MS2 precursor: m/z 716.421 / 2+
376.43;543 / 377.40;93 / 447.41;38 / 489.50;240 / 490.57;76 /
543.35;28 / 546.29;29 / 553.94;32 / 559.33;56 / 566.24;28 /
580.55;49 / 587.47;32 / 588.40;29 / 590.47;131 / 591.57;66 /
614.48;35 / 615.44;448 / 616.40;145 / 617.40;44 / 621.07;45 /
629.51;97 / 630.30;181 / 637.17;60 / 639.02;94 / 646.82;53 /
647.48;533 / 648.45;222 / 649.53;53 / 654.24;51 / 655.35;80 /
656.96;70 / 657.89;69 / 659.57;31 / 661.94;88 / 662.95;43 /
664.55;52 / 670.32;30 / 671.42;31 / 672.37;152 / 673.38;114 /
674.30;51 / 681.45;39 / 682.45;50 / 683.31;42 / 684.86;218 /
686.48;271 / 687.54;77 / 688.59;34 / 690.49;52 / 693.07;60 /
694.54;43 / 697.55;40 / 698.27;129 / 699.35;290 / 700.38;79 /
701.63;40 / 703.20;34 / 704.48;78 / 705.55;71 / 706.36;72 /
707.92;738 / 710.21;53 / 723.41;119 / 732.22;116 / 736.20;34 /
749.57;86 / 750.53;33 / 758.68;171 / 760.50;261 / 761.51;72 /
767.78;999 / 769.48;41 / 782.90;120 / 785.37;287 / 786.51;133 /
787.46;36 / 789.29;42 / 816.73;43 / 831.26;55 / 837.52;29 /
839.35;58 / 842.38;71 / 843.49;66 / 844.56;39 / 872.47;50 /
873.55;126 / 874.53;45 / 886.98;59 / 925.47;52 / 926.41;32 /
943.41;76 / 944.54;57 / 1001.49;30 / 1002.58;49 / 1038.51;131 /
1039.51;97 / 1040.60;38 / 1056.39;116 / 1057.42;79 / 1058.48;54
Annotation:
* 376.43 = y1
* 377.40 = y1 iso1
* 489.50 = y2
* 490.57 = y2 iso1
* 559.33 = b5
* 590.47 = y3
* 591.57 = y3 iso1
* 629.51 = y9^2 or y4-H2O
* 647.48 = y4
* 648.45 = y4 iso1
* 655.35 = b6-NH3
* 672.37 = b6
* 760.50 = y5
* 761.51 = y5 iso1
* 785.37 = b7
* 786.51 = b7 iso1
* 842.38 = b8
* 873.55 = y6
* 874.53 = y6 iso1
* 925.47 = b9-H2O
* 1038.51 = b10-H2O
* 1039.51 = b10-H2O iso1
Putative peptide: SSQQQLLGTLK[TMT6plex] (0.99)
Elemental formula: C59[13C]4H111N16[15N]O20; Bonds covered: 6 of 10; Species: Mus musculus; Neutral mass: 1430.827 Da; Residues the ladder does not order: S1-Q5

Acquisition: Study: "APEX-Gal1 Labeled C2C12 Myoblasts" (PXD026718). Material from Mus musculus was analysed. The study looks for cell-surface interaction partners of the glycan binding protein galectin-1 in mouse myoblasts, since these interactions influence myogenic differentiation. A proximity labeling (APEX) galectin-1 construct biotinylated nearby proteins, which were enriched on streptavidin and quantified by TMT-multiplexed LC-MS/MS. Sample conditions: strain: C2C12; material: myoblast cells; treatment: APEX-galectin-1 proximity labeling; extract: streptavidin enrichment of biotinylated proteins. Digestion enzyme: trypsin. Instrument used: Orbitrap Fusion. Fragmentation used: CID. Low-resolution MS/MS; allow 0.5 m/z on fragment masses.